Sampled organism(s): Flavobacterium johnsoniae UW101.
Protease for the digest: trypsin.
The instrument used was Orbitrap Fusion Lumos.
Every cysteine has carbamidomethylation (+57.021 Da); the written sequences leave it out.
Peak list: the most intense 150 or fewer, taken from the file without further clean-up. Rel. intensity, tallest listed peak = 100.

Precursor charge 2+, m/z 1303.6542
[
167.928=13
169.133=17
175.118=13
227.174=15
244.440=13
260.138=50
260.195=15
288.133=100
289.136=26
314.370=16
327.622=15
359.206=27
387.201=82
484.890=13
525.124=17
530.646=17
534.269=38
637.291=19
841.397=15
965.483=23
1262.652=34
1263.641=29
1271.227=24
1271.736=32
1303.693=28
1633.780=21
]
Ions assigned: 260.195 = y2 +LK, 1262.652 = y10, 288.133 = b2 +(+26.02)-NF, 387.201 = b3 +V, 534.269 = b4 +F, 965.483 = b8, 260.138 = a2, 359.206 = a3, 289.136 = b2+i
Candidate: (+26.02)-NFVFIGNFLHEPNWNTVQYLK 40%; something else 60%